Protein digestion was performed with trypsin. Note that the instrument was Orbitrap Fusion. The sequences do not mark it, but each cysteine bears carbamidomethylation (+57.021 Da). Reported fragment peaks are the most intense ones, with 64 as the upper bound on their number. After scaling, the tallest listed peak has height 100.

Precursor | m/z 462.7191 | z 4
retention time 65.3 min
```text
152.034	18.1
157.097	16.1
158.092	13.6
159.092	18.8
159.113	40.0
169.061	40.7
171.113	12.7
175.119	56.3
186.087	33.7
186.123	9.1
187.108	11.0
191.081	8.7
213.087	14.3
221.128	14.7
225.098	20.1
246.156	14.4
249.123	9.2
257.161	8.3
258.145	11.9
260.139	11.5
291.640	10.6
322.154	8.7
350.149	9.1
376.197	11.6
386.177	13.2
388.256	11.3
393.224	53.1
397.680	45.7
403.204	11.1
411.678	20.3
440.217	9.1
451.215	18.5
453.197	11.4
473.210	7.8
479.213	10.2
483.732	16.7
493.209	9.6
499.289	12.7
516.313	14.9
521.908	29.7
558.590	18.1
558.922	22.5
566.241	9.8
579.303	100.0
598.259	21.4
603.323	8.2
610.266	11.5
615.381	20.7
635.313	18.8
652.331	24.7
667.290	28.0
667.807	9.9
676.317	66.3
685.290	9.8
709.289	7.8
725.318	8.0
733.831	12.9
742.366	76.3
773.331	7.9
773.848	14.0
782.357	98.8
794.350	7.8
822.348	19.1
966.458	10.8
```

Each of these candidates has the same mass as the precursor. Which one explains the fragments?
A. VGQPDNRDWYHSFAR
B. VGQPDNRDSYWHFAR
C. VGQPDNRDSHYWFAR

C; VGQPDNRDSHYWFAR.

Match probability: 99%
Identified fragments: b(2) = 157.10 | y(1)-NH3 = 158.09 | immonium W = 159.09 | y(1) = 175.12 | GQ internal = 186.09 | PD internal = 213.09 | SH internal = 225.10 | y(2) = 246.16 | a(3) = 257.16 | YW-CO internal = 322.15 | YW internal = 350.15 | y(3)-NH3 = 376.20 | DNR internal = 386.18 | y(3) = 393.22 | y(6)++ = 440.22 | y(10)+++ = 451.22 | NRDS internal = 473.21 | y(7)++ = 483.73 | y(12)+++ = 521.91 | b(14)+++ = 558.59 | b(14)+++ iso1 = 558.92 | y(4) = 579.30 | PDNRD internal = 598.26 | y(10)-NH3++ = 667.81 | y(10)++ = 676.32 | PDNRDS internal = 685.29 | y(11)-NH3++ = 725.32 | y(11)++ = 733.83 | y(5) = 742.37 | y(12)-NH3++ = 773.85 | y(12)++ = 782.36 | y(7) = 966.46